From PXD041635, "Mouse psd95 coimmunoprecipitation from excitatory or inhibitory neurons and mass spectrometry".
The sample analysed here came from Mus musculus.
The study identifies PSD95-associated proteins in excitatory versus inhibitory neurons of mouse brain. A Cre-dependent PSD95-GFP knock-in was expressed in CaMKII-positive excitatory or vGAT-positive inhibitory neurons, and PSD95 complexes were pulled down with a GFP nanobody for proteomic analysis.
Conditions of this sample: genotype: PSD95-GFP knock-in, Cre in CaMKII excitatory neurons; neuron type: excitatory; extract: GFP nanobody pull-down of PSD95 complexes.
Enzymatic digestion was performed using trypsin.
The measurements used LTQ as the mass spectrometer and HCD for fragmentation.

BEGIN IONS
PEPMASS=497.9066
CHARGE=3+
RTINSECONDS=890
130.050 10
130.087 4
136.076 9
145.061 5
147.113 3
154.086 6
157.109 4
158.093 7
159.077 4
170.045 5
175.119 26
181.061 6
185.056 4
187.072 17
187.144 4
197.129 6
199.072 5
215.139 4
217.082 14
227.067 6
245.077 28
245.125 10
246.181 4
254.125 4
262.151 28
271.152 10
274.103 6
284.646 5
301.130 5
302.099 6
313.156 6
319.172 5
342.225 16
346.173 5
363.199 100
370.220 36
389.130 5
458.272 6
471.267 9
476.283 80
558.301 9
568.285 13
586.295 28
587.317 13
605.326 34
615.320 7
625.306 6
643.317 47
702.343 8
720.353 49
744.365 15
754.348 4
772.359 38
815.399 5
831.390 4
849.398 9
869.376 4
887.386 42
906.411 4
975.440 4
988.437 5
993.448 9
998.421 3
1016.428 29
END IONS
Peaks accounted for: 175.119 is y1, 262.151 is y2, 363.199 is y3, 476.283 is y4, 605.326 is y5, 720.353 is y6, 849.398 is y7, 906.411 is y8, 993.448 is y9, 271.152 is b2, 370.220 is b3, 586.295 is b5, 643.317 is b6, 772.359 is b7, 887.386 is b8, 1016.428 is b9, 157.109 is y1-H2O, 158.093 is y1-NH3, 245.125 is y2-NH3, 346.173 is y3-NH3, 458.272 is y4-H2O, 587.317 is y5-H2O, 702.343 is y6-H2O, 831.390 is y7-H2O, 975.440 is y9-H2O, 254.125 is b2-NH3, 568.285 is b5-H2O, 284.646 is b5-H2O 2+, 625.306 is b6-H2O, 313.156 is b6-H2O 2+, 754.348 is b7-H2O, 869.376 is b8-H2O, 998.421 is b9-H2O, 342.225 is a3, 558.301 is a5, 615.320 is a6, 744.365 is a7, 988.437 is a9, 145.061 is SG internal, 159.077 is GE-CO internal, 187.072 is GE internal, 187.144 is LT-CO internal, 197.129 is LT-H2O internal, 199.072 is ES-H2O internal, 215.139 is LT internal, 217.082 is ES internal, 227.067 is ED-H2O internal, 245.077 is ED internal, 274.103 is ESG internal, 302.099 is GED internal, 389.130 is SGED internal
Candidate: RNVESGEDELTSR, secure
Modifications: none
Explained intensity: 92%
Taxon: Mus musculus
Order not fixed by the main ion series: R1-N2